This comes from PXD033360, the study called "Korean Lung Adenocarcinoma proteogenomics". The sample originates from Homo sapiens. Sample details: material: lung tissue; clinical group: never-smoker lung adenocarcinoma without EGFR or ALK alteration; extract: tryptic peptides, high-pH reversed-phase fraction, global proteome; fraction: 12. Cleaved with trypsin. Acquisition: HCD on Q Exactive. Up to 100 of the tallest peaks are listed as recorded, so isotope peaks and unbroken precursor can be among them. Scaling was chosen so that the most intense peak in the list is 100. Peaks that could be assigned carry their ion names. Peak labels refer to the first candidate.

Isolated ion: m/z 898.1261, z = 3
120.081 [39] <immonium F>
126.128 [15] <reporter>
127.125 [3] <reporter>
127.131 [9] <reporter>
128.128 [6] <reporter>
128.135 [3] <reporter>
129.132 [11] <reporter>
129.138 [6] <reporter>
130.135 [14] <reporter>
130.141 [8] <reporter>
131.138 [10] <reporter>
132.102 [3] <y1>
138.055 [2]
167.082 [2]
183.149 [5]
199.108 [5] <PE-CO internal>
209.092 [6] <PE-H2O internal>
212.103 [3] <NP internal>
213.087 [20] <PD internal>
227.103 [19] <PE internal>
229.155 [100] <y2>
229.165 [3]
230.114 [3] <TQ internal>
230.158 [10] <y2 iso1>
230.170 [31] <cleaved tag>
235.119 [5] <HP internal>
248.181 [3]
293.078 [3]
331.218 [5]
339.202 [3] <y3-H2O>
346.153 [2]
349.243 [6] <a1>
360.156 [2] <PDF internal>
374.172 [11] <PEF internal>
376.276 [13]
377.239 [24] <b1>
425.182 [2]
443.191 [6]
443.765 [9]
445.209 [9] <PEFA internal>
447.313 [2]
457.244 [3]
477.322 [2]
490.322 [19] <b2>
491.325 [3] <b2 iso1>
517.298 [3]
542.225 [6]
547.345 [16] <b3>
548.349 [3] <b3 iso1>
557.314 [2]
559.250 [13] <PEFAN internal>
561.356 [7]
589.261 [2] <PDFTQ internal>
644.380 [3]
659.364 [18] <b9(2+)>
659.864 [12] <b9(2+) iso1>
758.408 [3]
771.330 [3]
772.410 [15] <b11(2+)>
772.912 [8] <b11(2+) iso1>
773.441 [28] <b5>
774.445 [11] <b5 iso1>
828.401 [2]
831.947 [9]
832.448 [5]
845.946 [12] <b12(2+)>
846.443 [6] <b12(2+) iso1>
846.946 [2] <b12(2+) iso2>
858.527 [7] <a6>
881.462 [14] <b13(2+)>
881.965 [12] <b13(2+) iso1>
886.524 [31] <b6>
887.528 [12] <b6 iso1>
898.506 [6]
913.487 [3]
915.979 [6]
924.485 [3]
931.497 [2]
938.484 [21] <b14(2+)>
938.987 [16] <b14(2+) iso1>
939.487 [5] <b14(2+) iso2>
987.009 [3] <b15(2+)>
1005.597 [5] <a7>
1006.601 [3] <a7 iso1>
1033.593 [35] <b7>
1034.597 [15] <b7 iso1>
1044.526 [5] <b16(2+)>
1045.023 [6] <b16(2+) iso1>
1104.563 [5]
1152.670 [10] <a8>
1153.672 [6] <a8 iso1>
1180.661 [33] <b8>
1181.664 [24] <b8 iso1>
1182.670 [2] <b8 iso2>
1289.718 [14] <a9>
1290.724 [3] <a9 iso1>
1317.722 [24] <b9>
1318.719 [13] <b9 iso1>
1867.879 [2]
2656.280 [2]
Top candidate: [TMT6plex]-FLGPEIFFHPEFANPDFTQPI
Probability: 99%
Mods: a TMT 6/10/11-plex tag on the N-terminus; Monoisotopic mass: 2691.3576 Da; Mass error: -0.4 ppm; Bonds covered: 16 of 20; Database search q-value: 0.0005; Source protein: Actin-related protein 3 (ACTR3, P61158); Location: 276-296; Organism: Homo sapiens; Specificity: one end was not made by the enzyme